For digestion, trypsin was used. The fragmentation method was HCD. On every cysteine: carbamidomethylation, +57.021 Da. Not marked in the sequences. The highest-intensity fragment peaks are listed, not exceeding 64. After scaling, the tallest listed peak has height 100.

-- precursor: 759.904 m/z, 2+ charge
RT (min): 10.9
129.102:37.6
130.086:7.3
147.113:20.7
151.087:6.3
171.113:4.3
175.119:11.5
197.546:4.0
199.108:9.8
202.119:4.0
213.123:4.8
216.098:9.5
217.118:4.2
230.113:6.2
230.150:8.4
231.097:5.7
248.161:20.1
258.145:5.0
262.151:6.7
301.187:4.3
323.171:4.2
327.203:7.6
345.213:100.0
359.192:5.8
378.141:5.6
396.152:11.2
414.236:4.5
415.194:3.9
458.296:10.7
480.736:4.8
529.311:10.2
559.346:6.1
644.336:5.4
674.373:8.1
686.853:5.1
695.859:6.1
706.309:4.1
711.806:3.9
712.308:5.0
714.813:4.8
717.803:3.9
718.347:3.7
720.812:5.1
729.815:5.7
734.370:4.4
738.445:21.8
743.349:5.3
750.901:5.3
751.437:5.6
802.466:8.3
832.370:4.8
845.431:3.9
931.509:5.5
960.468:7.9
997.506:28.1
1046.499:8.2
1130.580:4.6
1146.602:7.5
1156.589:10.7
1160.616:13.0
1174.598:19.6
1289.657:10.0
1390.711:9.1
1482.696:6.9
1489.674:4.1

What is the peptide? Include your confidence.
{"KTETQEKN[Deamidated]TLPTK": "99%"}

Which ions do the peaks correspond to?
129.102 y1-H2O, 130.086 y1-NH3, 147.113 y1, 171.113 int PT-CO, 199.108 int PT, 202.119 int TQ-CO, 213.123 b2-NH3, 230.113 int TQ, 230.150 b2, 231.097 int TE, 248.161 y2, 258.145 int EK, 327.203 y3-H2O, 345.213 y3, 359.192 b3, 458.296 y4, 480.736 b8^2, 559.346 y5, 674.373 y6, 686.853 b12^2, 695.859 y12^2, 750.901 p-H2O^2, 802.466 y7, 845.431 b7, 931.509 y8, 960.468 b8, 1146.602 a10, 1156.589 b10-H2O, 1160.616 y10, 1174.598 b10, 1289.657 y11, 1390.711 y12